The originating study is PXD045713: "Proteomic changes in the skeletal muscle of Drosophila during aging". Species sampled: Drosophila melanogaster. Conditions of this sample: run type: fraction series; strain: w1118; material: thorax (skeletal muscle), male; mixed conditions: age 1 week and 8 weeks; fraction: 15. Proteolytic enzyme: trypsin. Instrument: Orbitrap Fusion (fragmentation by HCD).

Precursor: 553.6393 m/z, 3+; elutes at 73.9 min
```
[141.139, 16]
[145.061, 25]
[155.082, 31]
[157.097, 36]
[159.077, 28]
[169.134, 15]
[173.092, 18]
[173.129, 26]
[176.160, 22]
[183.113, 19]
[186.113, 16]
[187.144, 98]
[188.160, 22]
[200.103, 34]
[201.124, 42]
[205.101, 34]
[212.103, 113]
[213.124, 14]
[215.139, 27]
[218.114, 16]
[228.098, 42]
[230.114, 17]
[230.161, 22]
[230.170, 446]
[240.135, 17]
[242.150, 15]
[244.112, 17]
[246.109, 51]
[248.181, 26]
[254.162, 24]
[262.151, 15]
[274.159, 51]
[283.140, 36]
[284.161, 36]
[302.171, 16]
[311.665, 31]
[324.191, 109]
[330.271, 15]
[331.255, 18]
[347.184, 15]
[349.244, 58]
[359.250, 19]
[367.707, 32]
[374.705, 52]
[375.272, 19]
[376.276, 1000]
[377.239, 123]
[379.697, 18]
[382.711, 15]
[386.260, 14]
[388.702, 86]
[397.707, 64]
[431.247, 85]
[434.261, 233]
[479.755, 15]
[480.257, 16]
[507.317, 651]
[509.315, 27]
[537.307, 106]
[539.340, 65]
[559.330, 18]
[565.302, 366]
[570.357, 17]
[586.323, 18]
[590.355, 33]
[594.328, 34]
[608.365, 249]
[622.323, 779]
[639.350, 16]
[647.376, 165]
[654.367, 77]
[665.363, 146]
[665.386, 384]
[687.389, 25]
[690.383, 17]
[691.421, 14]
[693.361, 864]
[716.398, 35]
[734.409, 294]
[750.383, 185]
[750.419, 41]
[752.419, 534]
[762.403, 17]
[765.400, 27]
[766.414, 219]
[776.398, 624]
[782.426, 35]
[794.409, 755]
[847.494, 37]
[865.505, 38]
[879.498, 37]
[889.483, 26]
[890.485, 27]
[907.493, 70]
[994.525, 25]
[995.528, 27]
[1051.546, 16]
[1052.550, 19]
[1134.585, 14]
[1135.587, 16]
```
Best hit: (+229.16)-FGMGATLSGTMK(+229.16)
Estimated confidence: near certain
PTMs: a TMT 6/10/11-plex tag on the N-terminus and a TMT 6/10/11-plex tag on K12; Elemental formula: C67[13C]8H125N15[15N]2O20S2; Calculated monoisotopic mass: 1657.8937 Da; Share of listed intensity explained: 86%; Bond coverage: 11 of 11; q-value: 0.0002; Neutral mass: 1657.896 Da
Fragment matches:
- y1 +K(+229.16), 376.276
- y2 +M, 507.317
- y2^2, 254.162
- y3 +T, 608.365
- y4 +G, 665.386
- y5 +S, 752.419
- y6 +L, 865.505
- b1 +(+229.16)-F, 377.239
- b2 +G, 434.261
- b3 +M, 565.302
- b4 +G, 622.323
- b5 +A, 693.361
- b6 +T, 794.409
- b7 +L, 907.493
- b8 +S, 994.525
- b9 +G, 1051.546
- y1-NH3, 359.250
- y3-H2O, 590.355
- y4-H2O, 647.376
- y4-H2O^2, 324.191
- y5-H2O, 734.409
- y5-H2O^2, 367.707
- y6-H2O, 847.494
- b6-H2O, 776.398
- b7-H2O, 889.483
- b10-H2O, 1134.585
- a1, 349.244
- a3, 537.307
- a4, 594.328
- a5, 665.363
- a6, 766.414
- a7, 879.498
- int(SG), 145.061
- int(AT-H2O), 155.082
- int(GT), 159.077
- int(AT), 173.092
- int(LS-CO), 173.129
- int(LS-H2O), 183.113
- int(TL-CO), 187.144
- int(LS), 201.124
- int(GAT-H2O), 212.103
- int(TL), 215.139
- int(SGT-H2O), 228.098
- int(GAT), 230.114
- int(SGT), 246.109
- int(TLS-H2O), 284.161
- int(TLS), 302.171
- whole tag, 230.170
- b7-H2O isotope, 890.485
- b8 isotope, 995.528
- b9 isotope, 1052.550
- b10-H2O isotope, 1135.587